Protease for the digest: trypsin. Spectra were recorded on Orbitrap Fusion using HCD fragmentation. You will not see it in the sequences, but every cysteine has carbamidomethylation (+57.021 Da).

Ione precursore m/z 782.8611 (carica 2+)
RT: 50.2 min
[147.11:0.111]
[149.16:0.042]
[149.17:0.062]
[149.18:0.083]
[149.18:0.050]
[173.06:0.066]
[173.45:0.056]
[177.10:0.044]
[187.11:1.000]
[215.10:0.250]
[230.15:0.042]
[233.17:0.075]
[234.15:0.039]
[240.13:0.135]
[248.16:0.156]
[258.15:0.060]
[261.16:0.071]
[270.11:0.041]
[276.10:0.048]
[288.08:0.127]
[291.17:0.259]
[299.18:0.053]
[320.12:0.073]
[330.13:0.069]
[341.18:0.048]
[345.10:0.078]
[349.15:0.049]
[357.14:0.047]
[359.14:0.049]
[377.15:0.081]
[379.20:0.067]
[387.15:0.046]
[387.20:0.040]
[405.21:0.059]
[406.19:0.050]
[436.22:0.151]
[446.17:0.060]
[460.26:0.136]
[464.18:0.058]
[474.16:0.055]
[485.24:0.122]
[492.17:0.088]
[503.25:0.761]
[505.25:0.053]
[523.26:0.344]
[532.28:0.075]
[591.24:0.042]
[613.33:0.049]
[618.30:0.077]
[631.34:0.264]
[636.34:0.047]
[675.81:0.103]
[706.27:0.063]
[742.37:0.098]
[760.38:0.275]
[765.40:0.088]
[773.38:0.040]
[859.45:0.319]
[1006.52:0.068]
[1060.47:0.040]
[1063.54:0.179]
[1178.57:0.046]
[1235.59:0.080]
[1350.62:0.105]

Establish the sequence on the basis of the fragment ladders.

For precursor m/z 782.8611 and charge 2+: neutral mass 1563.708 Da.

Start at 19.018 (water plus a proton) and follow the y series from the C-terminus:
y1 147.11: +128.09 = K
y2 234.15: +87.04 = S
y3 291.17: +57.02 = G
y4 406.19: +115.02 = D
y5 503.25: +97.06 = P
y6 631.34: +128.09 = K
y7 760.38: +129.04 = E
y8 859.45: +99.07 = V
y9 1006.52: +147.07 = F
y10 1063.54: +57.02 = G
y11 1178.57: +115.03 = D
y12 1235.59: +57.02 = G
y13 1350.62: +115.03 = D
From the final y ion to the whole peptide (MH+): 214.09 = possibly D + V (order not shown)

b series (read from the N-terminus; start 1.007, a proton):
b2 215.10: +214.09 = possibly D + V (order not shown)
b3 330.13: +115.03 = D
b4 387.15: +57.02 = G
b ion 706.27: +319.12 = a gap that this step does not resolve

From these steps alone: (214.09 Da)DGDGFVEKPDGSK.

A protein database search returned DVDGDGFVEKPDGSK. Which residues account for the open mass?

214.09 Da is DV, whose residues add up to 214.095.
The whole peptide comes to 1563.705 Da, against 1563.708 measured.

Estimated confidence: 0.99
Peak identities: 147.11 is y1 +K; 234.15 is y2 +S; 291.17 is y3 +G; 406.19 is y4 +D; 503.25 is y5 +P; 631.34 is y6 +K; 760.38 is y7 +E; 859.45 is y8 +V; 1006.52 is y9 +F; 1063.54 is y10 +G; 532.28 is y10^2; 1178.57 is y11 +D; 1235.59 is y12 +G; 618.30 is y12^2; 1350.62 is y13 +D; 675.81 is y13^2; 215.10 is b2 +DV; 330.13 is b3 +D; 387.15 is b4 +G; 706.27 is b7 +DGF; 485.24 is y5-H2O; 613.33 is y6-H2O; 742.37 is y7-H2O; 187.11 is a2; 173.06 is internal-DG; 230.15 is internal-EK-CO; 240.13 is internal-EK-H2O; 258.15 is internal-EK; 270.11 is internal-PDG; 288.08 is internal-DGD; 320.12 is internal-DGF; 341.18 is internal-KPD; 345.10 is internal-DGDG; 357.14 is internal-PDGS; 377.15 is internal-GDGF